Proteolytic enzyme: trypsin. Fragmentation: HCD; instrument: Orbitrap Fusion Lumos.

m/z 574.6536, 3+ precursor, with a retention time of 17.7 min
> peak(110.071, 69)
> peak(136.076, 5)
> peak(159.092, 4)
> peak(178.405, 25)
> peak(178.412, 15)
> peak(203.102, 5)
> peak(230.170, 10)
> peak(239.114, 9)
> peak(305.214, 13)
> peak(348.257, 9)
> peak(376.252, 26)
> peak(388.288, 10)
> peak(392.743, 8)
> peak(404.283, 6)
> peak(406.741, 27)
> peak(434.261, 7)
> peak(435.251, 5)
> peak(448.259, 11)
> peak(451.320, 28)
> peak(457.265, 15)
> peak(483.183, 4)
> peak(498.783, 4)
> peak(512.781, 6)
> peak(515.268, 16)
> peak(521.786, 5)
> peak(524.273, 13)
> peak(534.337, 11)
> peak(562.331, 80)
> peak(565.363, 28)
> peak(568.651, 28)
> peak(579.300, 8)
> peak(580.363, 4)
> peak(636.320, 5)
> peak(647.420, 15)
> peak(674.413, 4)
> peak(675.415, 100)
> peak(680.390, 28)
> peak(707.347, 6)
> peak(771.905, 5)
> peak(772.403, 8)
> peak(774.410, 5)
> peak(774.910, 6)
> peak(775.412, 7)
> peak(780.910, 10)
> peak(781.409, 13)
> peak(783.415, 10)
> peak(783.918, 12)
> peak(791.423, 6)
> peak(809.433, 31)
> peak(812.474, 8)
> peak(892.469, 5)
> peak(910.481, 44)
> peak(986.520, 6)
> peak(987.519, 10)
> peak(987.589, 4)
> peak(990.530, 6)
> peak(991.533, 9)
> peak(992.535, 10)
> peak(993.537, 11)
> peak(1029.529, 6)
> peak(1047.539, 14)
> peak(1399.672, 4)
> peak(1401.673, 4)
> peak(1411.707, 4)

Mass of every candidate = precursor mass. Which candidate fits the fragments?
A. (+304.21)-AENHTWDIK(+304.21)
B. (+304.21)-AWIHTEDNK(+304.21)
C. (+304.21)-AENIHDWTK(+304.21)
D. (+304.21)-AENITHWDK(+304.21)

B
The matched b and y ions number 3 for A, 16 for B, 5 for C and 4 for D.

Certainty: 99%
Labelled peaks:
  110.071 imm H
  159.092 imm W
  239.114 int HT
  305.214 whole tag
  348.257 a1
  376.252 b1
  406.741 b4++
  448.259 b5-H2O++
  451.320 y1
  457.265 b5++
  483.183 int HTED
  512.781 b6-H2O++
  515.268 y6-H2O++
  521.786 b6++
  524.273 y6++
  534.337 a2
  562.331 b2
  565.363 y2
  568.651 parent-H2O+++
  579.300 b7++
  636.320 b8++
  647.420 a3
  675.415 b3
  680.390 y3
  791.423 y4-H2O
  809.433 y4
  812.474 b4
  892.469 y5-H2O
  910.481 y5
  1029.529 y6-H2O
  1047.539 y6